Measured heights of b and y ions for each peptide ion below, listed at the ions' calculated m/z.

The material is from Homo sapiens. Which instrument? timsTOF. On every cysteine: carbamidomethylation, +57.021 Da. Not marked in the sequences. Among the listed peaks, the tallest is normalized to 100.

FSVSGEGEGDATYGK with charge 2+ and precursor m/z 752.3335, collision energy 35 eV
204.1343	8	y2
235.1077	17	b2
334.1761	11	b3
367.1976	22	y3
421.2082	18	b4
468.2453	24	y4
478.2296	5	b5
539.2824	27	y5
607.2722	19	b6
654.3093	13	y6
664.2937	8	b7
711.3308	65	y7
793.3363	6	b8
840.3734	15	y8
850.3577	4	b9
897.3948	87	y9
965.3847	9	b10
1026.4375	15	y10
1036.4218	6	b11
1083.4589	58	y11
1137.4695	9	b12
1170.4910	100	y12
1269.5593	11	y13
1300.5328	5	b13
1356.5914	4	y14
1357.5543	4	b14

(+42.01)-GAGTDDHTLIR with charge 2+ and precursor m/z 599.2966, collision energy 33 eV
288.2030	50	y2
401.2871	32	y3
444.1725	49	b5
502.3347	75	y4
559.1995	41	b6
639.3937	53	y5
696.2584	66	b7
754.4206	27	y6
797.3060	26	b8
869.4476	100	y7
910.3901	29	b9
970.4952	45	y8
1023.4742	33	b10
1027.5167	48	y9
1098.5538	27	y10

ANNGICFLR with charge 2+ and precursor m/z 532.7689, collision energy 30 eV
288.2030	30	y2
300.1302	9	b3
357.1517	44	b4
435.2714	51	y3
470.2358	24	b5
595.3021	100	y4
708.3862	26	y5
765.4076	49	y6
777.3348	20	b7
879.4506	41	y7
890.4189	21	b8
993.4935	21	y8

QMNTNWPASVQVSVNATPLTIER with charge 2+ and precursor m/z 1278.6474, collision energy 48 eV
417.2456	58	y3
728.4301	44	y6
775.3192	73	b6
829.4778	41	y7
872.3719	44	b7
1014.5579	63	y9
1113.6262	41	y10
1427.7853	100	y13
1613.8857	50	y15

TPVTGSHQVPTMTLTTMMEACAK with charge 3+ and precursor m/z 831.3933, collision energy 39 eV
378.1806	71	y3
404.7010	65	b8^2
449.2177	46	y4
454.2352	94	b9^2
471.1981	37	y8^2
553.2855	78	b11^2
578.2603	25	y5
618.8057	71	b12^2
628.7878	69	y11^2
669.3295	100	b13^2
680.3362	26	b7
709.3008	75	y6
725.8716	95	b14^2
776.3954	77	b15^2
793.3583	73	y14^2
808.3948	49	b8
840.3412	75	y7
842.8925	85	y15^2
907.4632	29	b9
941.3889	31	y8
1042.4366	65	y9
1105.5636	24	b11
1155.5206	50	y10
1256.5684	21	y11

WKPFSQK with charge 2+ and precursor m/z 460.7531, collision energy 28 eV
315.1815	3	b2
362.2034	18	y3
412.2343	7	b3
509.2718	10	y4
559.3027	7	b4
606.3246	100	y5
646.3348	10	b5
734.4196	11	y6
774.3933	3	b6

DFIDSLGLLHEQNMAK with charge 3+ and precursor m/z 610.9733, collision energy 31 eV
218.1499	58	y2
263.1026	73	b2
376.1867	23	b3
542.2844	77	y9^2
570.7952	68	y10^2
591.2919	64	y5
627.3372	77	y11^2
670.8532	77	y12^2
691.3297	38	b6
720.3345	46	y6
728.3666	100	y13^2
784.9087	89	y14^2
857.3934	27	y7
970.4775	37	y8
1083.5615	16	y9
1140.5830	38	y10